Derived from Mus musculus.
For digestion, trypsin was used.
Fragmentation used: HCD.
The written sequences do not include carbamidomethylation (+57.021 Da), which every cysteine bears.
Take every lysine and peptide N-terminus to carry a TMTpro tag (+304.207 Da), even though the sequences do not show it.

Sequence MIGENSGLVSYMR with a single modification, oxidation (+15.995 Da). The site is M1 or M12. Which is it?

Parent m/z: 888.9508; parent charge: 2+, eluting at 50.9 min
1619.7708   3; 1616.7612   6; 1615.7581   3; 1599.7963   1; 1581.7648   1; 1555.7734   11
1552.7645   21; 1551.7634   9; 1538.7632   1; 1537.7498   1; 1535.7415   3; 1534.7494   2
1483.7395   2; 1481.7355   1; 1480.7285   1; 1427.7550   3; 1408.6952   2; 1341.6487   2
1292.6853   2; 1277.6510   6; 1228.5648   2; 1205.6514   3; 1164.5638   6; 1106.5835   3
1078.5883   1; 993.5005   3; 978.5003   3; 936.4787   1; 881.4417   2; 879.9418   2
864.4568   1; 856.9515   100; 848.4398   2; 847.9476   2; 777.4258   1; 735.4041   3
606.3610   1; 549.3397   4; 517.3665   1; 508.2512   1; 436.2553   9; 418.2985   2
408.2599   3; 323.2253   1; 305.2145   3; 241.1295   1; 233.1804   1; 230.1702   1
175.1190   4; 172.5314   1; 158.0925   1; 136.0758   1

ion(s): b(1) at 436.2553, b(2) at 549.3397 and b(9) at 1205.6514 | fits: M12 | does not fit: M1. Site = M12; peptide = MIGENSGLVSYM(ox)R.

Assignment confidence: 0.99
Labelled peaks: imm Y = 136.0758 | y(1)-NH3 = 158.0925 | y(1) = 175.1190 | cleaved tag = 305.2145 | a(1) = 408.2599 | b(1) = 436.2553 | y(4)-CH4SO = 508.2512 | b(2) = 549.3397 | b(3) = 606.3610 | b(4) = 735.4041 | y(7)-CH4SO = 777.4258 | prec-CH4SO^2 = 856.9515 | y(8)-CH4SO = 864.4568 | prec-H2O^2 = 879.9418 | b(6) = 936.4787 | y(9)-CH4SO = 978.5003 | b(7) = 993.5005 | a(8) = 1078.5883 | b(8) = 1106.5835 | y(11)-CH4SO = 1164.5638 | b(9) = 1205.6514 | y(11) = 1228.5648 | y(12)-CH4SO = 1277.6510 | b(10) = 1292.6853 | y(12) = 1341.6487